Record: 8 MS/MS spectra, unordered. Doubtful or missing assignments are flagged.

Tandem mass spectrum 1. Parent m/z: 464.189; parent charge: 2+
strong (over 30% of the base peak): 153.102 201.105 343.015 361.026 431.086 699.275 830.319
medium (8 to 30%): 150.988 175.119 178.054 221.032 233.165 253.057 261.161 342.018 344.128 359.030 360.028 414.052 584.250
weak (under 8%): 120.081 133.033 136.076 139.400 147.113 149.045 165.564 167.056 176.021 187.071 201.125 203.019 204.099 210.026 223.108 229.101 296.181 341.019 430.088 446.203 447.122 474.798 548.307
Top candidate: PMDMYDR (very likely, 90%)
Marked peaks: y5 = 699.275; y6 = 830.319; a2 = 201.105; y4 = 584.250; y1 = 175.119; b3 = 344.128; b2 = 229.101; imm Y = 136.076

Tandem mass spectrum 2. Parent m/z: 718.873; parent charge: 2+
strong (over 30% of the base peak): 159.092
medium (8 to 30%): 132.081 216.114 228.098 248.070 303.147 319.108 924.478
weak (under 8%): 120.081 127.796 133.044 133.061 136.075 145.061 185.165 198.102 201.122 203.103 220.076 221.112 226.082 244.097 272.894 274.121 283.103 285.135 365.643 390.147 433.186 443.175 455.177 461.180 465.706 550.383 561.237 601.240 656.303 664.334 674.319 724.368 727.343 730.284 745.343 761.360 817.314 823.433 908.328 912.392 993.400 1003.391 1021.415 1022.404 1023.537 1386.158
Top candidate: ENGLVTVADYISR (likely, 80%)
Marked peaks: y8 = 924.478; y9 = 1023.537; y6 = 724.368; y7 = 823.433; b3-H2O = 283.103; imm Y = 136.075; b2-H2O = 226.082; b2 = 244.097

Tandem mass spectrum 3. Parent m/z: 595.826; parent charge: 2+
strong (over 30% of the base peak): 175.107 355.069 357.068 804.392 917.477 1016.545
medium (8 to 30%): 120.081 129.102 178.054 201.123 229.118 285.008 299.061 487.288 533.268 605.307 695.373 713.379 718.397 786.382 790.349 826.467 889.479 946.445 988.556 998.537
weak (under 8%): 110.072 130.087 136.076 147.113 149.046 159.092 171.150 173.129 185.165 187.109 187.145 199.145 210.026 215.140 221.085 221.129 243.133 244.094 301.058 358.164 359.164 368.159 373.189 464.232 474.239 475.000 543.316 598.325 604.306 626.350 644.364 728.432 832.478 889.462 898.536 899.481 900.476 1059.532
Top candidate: KDVSLTC[Carbamidomethyl]LVVG (near certain, 99%)
Marked peaks: b8 = 917.477; b9 = 1016.545; y2 = 175.107; b7 = 804.392; b7-H2O = 786.382; a8 = 889.479; internal SL = 201.123; b9-H2O = 998.537; a9 = 988.556; internal LT-CO = 187.145; b5 = 543.316; internal LT = 215.140; b6-H2O = 626.350; internal SL-CO = 173.129; internal VV-CO = 171.150; b6 = 644.364; internal VV = 199.145; internal VS = 187.109; internal C[Carbamidomethyl]LV = 373.189; internal TC[Carbamidomethyl]LV = 474.239

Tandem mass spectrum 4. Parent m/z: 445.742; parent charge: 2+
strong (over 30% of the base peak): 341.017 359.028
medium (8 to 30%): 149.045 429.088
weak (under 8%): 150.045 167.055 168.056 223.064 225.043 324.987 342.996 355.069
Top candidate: none found

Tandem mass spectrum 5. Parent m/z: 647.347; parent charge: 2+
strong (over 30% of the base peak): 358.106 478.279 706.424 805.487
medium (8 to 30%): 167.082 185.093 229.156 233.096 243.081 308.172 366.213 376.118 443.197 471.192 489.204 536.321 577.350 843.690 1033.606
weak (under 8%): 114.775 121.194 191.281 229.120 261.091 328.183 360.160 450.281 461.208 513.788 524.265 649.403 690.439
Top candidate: EMDLVGLGLHPL (near certain, 99%)
Marked peaks: y7 = 706.424; y8 = 805.487; b3-H2O = 358.106; b3 = 376.118; y10 = 1033.606; b4-H2O = 471.192; y5 = 536.321; a2 = 233.096; y3 = 366.213; internal GLH = 308.172; y2 = 229.156; b4 = 489.204; b2-H2O = 243.081; y6 = 649.403; internal MDL = 360.160; internal DL = 229.120; b2 = 261.091; b10-H2O++ = 524.265; a4 = 461.208

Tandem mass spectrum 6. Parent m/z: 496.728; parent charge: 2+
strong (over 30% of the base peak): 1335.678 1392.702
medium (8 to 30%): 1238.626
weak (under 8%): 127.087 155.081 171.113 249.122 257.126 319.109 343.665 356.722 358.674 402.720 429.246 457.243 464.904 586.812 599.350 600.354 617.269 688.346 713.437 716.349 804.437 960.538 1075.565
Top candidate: EFVC[Carbamidomethyl]TVTH (very likely, 85%)
Marked peaks: y5 = 617.269; y6++ = 358.674; y4 = 457.243; y2 = 257.126; y6 = 716.349; a2 = 249.122

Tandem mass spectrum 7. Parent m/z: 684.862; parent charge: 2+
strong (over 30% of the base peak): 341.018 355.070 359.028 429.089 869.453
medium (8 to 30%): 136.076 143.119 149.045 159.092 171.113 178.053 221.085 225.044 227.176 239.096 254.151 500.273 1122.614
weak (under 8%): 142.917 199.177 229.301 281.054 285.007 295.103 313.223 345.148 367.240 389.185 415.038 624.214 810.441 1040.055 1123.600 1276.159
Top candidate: IGPYQPNVPVGID (likely, 80%)
Marked peaks: b8 = 869.453; y5 = 500.273; a2 = 143.119; imm Y = 136.076; b2 = 171.113; y8 = 810.441

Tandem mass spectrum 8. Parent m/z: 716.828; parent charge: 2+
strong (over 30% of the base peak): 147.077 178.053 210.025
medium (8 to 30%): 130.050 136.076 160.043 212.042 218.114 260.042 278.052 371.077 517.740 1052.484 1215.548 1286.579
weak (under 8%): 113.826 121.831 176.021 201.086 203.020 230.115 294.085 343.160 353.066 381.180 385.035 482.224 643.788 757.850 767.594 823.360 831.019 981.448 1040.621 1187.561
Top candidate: YRPYDGAASAYAQ (very likely, 85%)
Marked peaks: y1 = 147.077; b10 = 1052.484; imm Y = 136.076; y2 = 218.114; b11 = 1215.548; b12 = 1286.579; y1-NH3 = 130.050; b10-H2O++ = 517.740; b9-H2O++ = 482.224; b12++ = 643.788; b7 = 823.360; y3 = 381.180; internal AAS = 230.115; b9 = 981.448; y2-NH3 = 201.086

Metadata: Species sampled: Homo sapiens. The study asks how the ubiquitin ligase adaptor SPOP modifies ZMYND8 in clear cell renal cell carcinoma and drives mTOR inhibitor resistance. For this dataset, tagged ZMYND8 was co-expressed with ubiquitin and SPOP in 293T cells and immunopurified (anti-HA or anti-Flag) to map ubiquitination sites. The proteins underwent trypsin digestion. The mass spectrometer was LTQ Orbitrap Elite. Where isotope peaks gave a fragment's charge, it was converted to its singly charged m/z.